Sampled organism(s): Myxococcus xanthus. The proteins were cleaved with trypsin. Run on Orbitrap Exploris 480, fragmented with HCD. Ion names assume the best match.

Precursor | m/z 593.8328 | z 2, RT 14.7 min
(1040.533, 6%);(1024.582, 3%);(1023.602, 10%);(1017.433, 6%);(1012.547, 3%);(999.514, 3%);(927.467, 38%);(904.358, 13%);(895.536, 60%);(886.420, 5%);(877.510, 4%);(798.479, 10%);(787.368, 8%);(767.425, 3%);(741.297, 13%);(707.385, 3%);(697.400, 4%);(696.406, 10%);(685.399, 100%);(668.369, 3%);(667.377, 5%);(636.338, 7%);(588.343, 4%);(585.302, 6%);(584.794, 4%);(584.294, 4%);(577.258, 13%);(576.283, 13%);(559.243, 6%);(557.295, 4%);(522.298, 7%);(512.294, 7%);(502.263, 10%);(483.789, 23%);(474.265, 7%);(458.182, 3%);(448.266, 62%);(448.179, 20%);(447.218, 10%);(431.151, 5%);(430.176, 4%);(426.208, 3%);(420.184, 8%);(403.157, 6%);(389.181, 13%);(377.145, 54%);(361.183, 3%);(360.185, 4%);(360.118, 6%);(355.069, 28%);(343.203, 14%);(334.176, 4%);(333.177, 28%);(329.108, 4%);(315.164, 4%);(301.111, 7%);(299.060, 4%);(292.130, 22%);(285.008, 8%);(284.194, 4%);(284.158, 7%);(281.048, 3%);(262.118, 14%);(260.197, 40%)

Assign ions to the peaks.
ion	m/z
y_2	260.197
b_3	292.130
y_6 2+	343.203
b_4	389.181
PGRD internal	426.208
y_8 2+	448.266
y_9 2+	483.789
b_5	502.263
y_10 2+	512.294
y_5	588.343
y_6-H2O	667.377
y_6-NH3	668.369
y_6	685.399
y_7	798.479
y_8-H2O	877.510
y_8	895.536
b_9	927.467
y_10	1023.602
b_10	1040.533

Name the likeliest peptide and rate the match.
YGAPLPGRDIK
Chance of being right: 99%

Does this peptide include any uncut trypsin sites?
The chain stayed uncut after R8, which makes 1.

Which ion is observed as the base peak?
The peak at m/z 685.399 comes from y_6, that is, the last 6 residues (PGRDIK), charge 1+.